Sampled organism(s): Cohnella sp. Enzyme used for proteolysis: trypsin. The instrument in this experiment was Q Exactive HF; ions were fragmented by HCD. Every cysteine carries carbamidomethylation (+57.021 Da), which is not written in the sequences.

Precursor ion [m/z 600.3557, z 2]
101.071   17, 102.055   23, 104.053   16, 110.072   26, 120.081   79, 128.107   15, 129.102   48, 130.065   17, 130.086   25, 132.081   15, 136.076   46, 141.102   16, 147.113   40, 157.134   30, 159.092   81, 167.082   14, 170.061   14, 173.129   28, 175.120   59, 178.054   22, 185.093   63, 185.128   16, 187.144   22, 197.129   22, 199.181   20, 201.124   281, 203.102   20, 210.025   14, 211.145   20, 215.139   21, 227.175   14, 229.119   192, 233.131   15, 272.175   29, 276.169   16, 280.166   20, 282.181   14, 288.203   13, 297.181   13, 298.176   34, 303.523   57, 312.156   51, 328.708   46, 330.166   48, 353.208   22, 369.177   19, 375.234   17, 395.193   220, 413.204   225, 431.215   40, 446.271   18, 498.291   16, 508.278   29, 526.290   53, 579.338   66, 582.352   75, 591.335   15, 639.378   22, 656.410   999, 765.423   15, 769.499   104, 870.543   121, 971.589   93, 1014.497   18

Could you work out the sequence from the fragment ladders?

The precursor's neutral mass is 1198.697 Da, given m/z 600.3557 and charge 2+.

y ions: C-terminus first, starting mass water plus a proton (19.018):
y1 175.120: +156.102 = R
y2 276.169: +101.049 = T
y3 375.234: +99.065 = V
y4 446.271: +71.037 = A
y6 656.410: +210.139 = possibly L/I + P
y7 769.499: +113.089 = L/I
y8 870.543: +101.044 = T
y9 971.589: +101.046 = T
Interval from the last y ion to the full peptide (MH+): 228.12 = possibly D + L/I, or E + V

Series: b; read from: N-terminus; start: a proton (1.007):
b2 229.119: +228.112 = possibly D + L/I, or E + V, or M + P
b3 330.166: +101.047 = T
b4 431.215: +101.049 = T

These steps get as far as [gap 228.112]TTL[gap 210.139]AVTR, leaving the gaps open. L stands for leucine or isoleucine, which have the same mass.

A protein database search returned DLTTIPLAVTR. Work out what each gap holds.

DL accounts for the 228.112 gap (calc. 228.111).
PL accounts for the 210.139 gap (calc. 210.137).
Total: 1198.692 Da calculated, 1198.697 Da from the precursor.

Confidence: high, 99%
Fragment ions: 157.134 is int LA-CO, 175.120 is y1, 185.093 is int TT-H2O, 185.128 is int LA, 187.144 is int LT-CO, 197.129 is int LT-H2O, 201.124 is a2, 203.102 is int TT, 211.145 is int IP, 215.139 is int LT, 229.119 is b2, 276.169 is y2, 282.181 is int PLA, 312.156 is b3-H2O, 328.708 is y6++, 330.166 is b3, 375.234 is y3, 413.204 is b4-H2O, 431.215 is b4, 446.271 is y4, 526.290 is b5-H2O, 639.378 is y6-NH3, 656.410 is y6, 769.499 is y7, 870.543 is y8, 971.589 is y9